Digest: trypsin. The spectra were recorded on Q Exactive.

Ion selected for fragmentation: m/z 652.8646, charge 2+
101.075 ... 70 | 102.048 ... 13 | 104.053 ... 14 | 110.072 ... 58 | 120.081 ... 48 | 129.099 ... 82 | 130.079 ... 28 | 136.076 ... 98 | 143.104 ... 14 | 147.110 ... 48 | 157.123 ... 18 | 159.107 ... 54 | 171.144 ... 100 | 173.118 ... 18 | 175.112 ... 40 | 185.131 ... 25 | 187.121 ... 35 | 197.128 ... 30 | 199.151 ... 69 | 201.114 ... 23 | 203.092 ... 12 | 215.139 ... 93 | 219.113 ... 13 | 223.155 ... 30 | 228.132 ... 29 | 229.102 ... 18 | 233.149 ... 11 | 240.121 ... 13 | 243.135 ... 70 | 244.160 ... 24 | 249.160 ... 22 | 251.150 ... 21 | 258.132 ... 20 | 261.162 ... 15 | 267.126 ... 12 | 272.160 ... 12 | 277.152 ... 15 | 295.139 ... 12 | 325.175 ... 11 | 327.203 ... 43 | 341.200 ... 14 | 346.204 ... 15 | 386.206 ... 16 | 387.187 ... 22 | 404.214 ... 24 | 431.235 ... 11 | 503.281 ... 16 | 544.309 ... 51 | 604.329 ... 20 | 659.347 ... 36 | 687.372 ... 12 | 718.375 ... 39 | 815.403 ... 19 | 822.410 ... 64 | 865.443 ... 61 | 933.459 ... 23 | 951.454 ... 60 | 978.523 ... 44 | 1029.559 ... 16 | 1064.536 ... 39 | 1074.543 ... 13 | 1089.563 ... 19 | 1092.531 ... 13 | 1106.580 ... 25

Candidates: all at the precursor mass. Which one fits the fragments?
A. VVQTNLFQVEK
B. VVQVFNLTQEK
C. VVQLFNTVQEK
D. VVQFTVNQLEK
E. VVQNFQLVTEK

Select C (VVQLFNTVQEK).

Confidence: very high
Fragment assignments: 404.214: y3, 503.281: y4, 604.329: y5, 718.375: y6, 865.443: y7, 978.523: y8, 1106.580: y9, 327.203: b3, 1029.559: b9, 386.206: y3-H2O, 387.187: y3-NH3, 1089.563: y9-NH3, 120.081: imm F